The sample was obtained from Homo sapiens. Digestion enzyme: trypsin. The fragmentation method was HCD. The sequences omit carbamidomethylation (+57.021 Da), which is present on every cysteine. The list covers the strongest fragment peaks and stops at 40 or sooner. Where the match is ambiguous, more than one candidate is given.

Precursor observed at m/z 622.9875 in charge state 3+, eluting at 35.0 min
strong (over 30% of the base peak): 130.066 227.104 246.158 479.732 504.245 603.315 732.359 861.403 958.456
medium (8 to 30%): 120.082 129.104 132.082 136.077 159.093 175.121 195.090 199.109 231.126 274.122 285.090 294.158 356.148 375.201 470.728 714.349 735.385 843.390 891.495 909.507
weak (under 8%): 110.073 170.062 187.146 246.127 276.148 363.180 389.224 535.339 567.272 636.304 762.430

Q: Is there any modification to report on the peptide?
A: No, there is none to report.

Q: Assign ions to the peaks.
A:
- imm H, 110.07
- imm W, 159.09
- y1, 175.12
- internal HG, 195.09
- internal TP, 199.11
- internal PE, 227.10
- internal SW-CO, 246.13
- y2, 246.16
- internal SW, 274.12
- internal HGV, 294.16
- internal PEE, 356.15
- y3, 375.20
- y8-H2O++, 470.73
- y8++, 479.73
- y4, 504.25
- b5, 535.34
- y5, 603.32
- y6-H2O, 714.35
- y6, 732.36
- y7-H2O, 843.39
- y7, 861.40
- b8-H2O, 891.50
- b8, 909.51
- y8, 958.46

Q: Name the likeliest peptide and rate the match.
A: {"LKHGVSWTPEEVEEAR": "98%"}

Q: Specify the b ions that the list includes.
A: b5 and b8.

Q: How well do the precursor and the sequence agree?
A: The error is +7.2 ppm relative to the theoretical m/z of 622.9830.